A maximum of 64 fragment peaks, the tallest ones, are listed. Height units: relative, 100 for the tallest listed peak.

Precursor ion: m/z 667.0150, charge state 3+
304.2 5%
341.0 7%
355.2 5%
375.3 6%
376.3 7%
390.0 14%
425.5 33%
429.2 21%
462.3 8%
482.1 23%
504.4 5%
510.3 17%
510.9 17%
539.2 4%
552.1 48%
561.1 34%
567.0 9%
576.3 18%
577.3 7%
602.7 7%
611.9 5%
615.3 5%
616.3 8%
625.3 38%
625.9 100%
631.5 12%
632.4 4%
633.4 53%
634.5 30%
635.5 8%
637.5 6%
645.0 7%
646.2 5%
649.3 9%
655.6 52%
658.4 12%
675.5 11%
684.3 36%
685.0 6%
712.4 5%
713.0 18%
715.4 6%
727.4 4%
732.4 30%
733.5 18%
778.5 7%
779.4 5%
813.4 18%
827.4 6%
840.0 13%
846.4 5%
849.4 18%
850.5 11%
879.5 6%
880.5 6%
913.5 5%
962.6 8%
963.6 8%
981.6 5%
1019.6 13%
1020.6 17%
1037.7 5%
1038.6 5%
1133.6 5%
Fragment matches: 304.2: y2 +ER, 375.3: y3 +A, 462.3: y4 +S, 576.3: y5 +N, 633.4: y6 +G, 732.4: y7 +V, 879.5: y8 +F, 1037.7: y10 +GT, 685.0: y13²⁺ +FAL, 631.5: b4, 778.5: b5 +F, 390.0: b5²⁺, 849.4: b6 +A, 425.5: b6²⁺, 962.6: b7 +L, 1019.6: b8 +G, 561.1: b9²⁺ +T, 684.3: b11²⁺ +FV, 712.4: b12²⁺ +G, 813.4: b14²⁺ +NS, 615.3: y6-H2O, 616.3: y6-NH3, 715.4: y7-NH3, 1133.6: y11-NH3, 567.0: y11-H2O²⁺, 552.1: b9-H2O²⁺, 625.3: b10-H2O²⁺, 510.3: b8²⁺ or y10-H2O²⁺, 577.3: y5+i, 632.4: b4+i, 733.5: y7+i, 779.4: b5+i, 850.5: b6+i
Candidate: [+229.1629]-C[+57.0215]AAVFALGTFVGNSAER
Confidence: confident, 99%
Lower-ranked matches: nothing close
Mods: a TMT 6/10/11-plex tag on the N-terminus and carbamidomethylation on C1
Calculated mass: 1998.0196 Da
Intensity explained: 55%
Backbone bonds with an ion: 12 of 16
Protein's organism: Homo sapiens
Measured neutral mass: 1998.023 Da
Residues the ladder does not order: C1-V4, E16-R17

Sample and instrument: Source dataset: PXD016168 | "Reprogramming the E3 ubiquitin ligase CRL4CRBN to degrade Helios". The sample was taken from Homo sapiens. Experimental condition: run type: fraction series; strain: Jurkat; material: cells; health: T-cell acute lymphoblastic leukemia cell line; time: 4 hours; tmt channels: vehicle (DMSO) x3, ALV1 1 µM, ALV2 1 µM; fraction: 19. The proteins underwent trypsin digestion. Instrument: Orbitrap Fusion Lumos, CID. Fragments were measured at unit resolution, so match them within 0.5 m/z.